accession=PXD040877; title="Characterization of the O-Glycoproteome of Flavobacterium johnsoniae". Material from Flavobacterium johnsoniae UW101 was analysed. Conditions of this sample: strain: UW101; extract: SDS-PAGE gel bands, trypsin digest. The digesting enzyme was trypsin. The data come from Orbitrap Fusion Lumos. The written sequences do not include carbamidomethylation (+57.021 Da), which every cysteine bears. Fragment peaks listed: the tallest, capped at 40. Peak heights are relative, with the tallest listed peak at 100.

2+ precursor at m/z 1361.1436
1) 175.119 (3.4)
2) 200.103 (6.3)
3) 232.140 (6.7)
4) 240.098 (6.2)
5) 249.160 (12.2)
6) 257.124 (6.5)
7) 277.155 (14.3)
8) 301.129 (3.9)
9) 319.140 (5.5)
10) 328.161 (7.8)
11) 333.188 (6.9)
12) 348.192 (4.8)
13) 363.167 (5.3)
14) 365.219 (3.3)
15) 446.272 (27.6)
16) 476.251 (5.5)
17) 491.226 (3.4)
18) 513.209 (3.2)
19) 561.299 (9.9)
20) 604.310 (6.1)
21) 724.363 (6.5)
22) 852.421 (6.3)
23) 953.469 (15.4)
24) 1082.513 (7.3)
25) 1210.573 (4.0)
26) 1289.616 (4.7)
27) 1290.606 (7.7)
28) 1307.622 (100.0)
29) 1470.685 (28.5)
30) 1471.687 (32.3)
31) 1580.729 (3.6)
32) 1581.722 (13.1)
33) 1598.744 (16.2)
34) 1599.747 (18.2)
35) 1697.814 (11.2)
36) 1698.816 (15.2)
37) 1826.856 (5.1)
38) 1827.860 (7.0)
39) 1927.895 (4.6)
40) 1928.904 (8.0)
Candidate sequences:
1. LYAQQW(kyn)TEVQYPQETQYDLTGR (0.90)
Theoretical neutral mass: 2720.2718 Da | Precursor error: +0.3 ppm | Backbone bonds with an ion: 20 of 21 | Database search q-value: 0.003 | Protein match: RagB/SusD domain protein (Fjoh_0404, A5FMX2) | Protein's organism: Flavobacterium johnsoniae | Precursor neutral mass: 2720.273 Da | Order taken from the database: L1-Y2
Peak assignments:
- 175.119: y1
- 232.140: y2
- 333.188: y3
- 446.272: y4
- 561.299: y5
- 724.363: y6
- 852.421: y7
- 953.469: y8
- 1082.513: y9
- 1210.573: y10
- 1307.622: y11
- 1470.685: y12
- 1598.744: y13
- 1697.814: y14
- 1826.856: y15
- 1927.895: y16
- 277.155: b2
- 348.192: b3
- 476.251: b4
- 604.310: b5
- 1289.616: y11-18
- 1290.606: y11-17
- 1580.729: y13-18
- 1581.722: y13-17
- 249.160: a2
- 200.103: internal-AQ
- 257.124: internal-QQ
- 319.140: internal-QW(kyn)
- 328.161: internal-AQQ
- 363.167: internal-YAQ
- 491.226: internal-YAQQ
- 1471.687: y12 M+1
- 1599.747: y13 M+1
- 1698.816: y14 M+1
- 1827.860: y15 M+1
- 1928.904: y16 M+1